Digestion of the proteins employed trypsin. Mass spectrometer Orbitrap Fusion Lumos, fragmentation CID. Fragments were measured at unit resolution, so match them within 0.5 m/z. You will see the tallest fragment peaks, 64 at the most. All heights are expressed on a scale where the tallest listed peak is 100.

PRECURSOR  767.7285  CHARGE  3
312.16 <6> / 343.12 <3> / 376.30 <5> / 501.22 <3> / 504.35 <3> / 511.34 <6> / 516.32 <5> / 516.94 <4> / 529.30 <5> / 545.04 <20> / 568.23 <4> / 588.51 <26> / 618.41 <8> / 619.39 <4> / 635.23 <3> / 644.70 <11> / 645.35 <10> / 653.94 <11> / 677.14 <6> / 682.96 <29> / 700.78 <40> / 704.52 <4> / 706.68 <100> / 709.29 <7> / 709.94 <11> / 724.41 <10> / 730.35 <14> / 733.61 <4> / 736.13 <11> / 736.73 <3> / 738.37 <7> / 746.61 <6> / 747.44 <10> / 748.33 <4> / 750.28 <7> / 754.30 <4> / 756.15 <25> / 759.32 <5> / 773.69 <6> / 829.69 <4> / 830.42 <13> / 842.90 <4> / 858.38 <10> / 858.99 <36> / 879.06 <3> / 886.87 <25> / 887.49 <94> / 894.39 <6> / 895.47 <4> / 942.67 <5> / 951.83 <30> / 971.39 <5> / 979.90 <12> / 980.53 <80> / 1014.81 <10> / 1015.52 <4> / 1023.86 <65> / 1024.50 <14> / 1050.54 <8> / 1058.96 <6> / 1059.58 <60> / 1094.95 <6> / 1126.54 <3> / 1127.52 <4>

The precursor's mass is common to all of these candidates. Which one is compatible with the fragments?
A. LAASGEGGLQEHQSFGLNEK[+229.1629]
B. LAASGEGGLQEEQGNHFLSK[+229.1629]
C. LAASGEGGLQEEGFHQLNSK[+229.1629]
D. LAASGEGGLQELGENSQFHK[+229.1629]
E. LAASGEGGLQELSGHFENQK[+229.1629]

The answer is E. b and y ions with a match: 17 for A, 16 for B, 15 for C, 17 for D and 25 for E.

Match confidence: confident, 99%
Fragment ions: 376.30 y1; 504.35 y2; 618.41 y3; 747.44 y4; 894.39 y5; 545.04 y7²⁺; 588.51 y8²⁺; 709.29 y10²⁺; 773.69 y11²⁺; 830.42 y12²⁺; 858.38 y13²⁺; 886.87 y14²⁺; 951.83 y15²⁺; 979.90 y16²⁺; 653.94 y16³⁺; 1023.86 y17²⁺; 682.96 y17³⁺; 1058.96 y18²⁺; 706.68 y18³⁺; 343.12 b4; 529.30 b6; 756.15 b9; 1126.54 b12; 704.52 b15²⁺; 511.34 b6-H2O; 568.23 b7-H2O; 738.37 b9-H2O; 730.35 y4-NH3 or y19³⁺; 619.39 y3 iso1; 748.33 y4 iso1